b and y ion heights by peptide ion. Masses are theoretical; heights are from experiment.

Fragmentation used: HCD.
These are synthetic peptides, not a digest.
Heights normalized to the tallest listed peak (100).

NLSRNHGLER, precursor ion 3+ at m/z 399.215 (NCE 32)
	175.119 <26> y1
	228.134 <2> b2
	304.162 <10> y2
	306.167 <9> y5(2+)
	361.688 <2> b6(2+)
	363.188 <3> y6(2+)
	390.199 <2> b7(2+)
	417.246 <13> y3
	441.239 <7> y7(2+)
	471.267 <4> b4
	474.267 <62> y4
	484.755 <100> y8(2+)
	541.297 <33> y9(2+)
	585.310 <8> b5
	611.326 <7> y5
	725.369 <7> y6

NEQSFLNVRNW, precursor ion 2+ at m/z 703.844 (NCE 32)
	205.097 <7> y1
	244.093 <45> b2
	319.140 <7> y2
	372.151 <33> b3
	459.183 <10> b4
	475.241 <43> y3
	574.310 <31> y4
	582.301 <1> y9(2+)
	606.252 <2> b5
	688.353 <86> y5
	719.336 <1> b6
	801.437 <85> y6
	948.505 <68> y7
	1035.537 <100> y8
	1088.548 <6> b9
	1163.596 <40> y9
	1202.591 <2> b10

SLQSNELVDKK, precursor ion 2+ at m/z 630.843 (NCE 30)
	147.113 <78> y1
	201.123 <62> b2
	275.208 <59> y2
	329.182 <24> b3
	390.235 <32> y3
	416.214 <12> b4
	489.303 <20> y4
	530.785 <67> y9(2+)
	845.473 <17> y7
	932.505 <100> y8
	1060.563 <60> y9

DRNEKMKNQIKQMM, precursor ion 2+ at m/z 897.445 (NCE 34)
	150.058 <27> y1
	272.135 <7> b2
	281.099 <6> y2
	386.178 <9> b3
	409.157 <11> y3
	508.751 <8> b8(2+)
	515.221 <24> b4
	537.252 <56> y4
	572.780 <43> b9(2+)
	629.322 <66> b10(2+)
	643.316 <24> b5
	650.336 <8> y5
	693.370 <78> b11(2+)
	757.399 <100> b12(2+)
	774.356 <27> b6
	778.395 <7> y6
	822.919 <94> b13(2+)
	839.931 <26> y13(2+)
	892.438 <9> y7
	902.451 <47> b7
	1016.494 <22> b8
	1020.533 <8> y8
	1144.553 <24> b9
	1257.637 <28> b10
	1385.732 <20> b11

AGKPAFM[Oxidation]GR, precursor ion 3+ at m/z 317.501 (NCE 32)
	129.066 <15> b2
	175.119 <62> y1
	232.140 <100> y2
	257.161 <13> b3
	347.671 <70> y6(2+)
	354.214 <10> b4
	379.176 <58> y3
	425.251 <40> b5
	526.244 <70> y4
	572.319 <12> b6
	597.281 <87> y5
	694.334 <76> y6

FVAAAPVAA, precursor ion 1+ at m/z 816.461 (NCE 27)
	161.092 <1> y2
	247.144 <4> b2
	260.160 <2> y3
	318.181 <10> b3
	357.213 <100> y4
	389.218 <24> b4
	428.250 <14> y5
	460.255 <25> b5
	499.287 <2> y6
	557.308 <7> b6
	570.325 <2> y7
	656.377 <12> b7
	727.414 <7> b8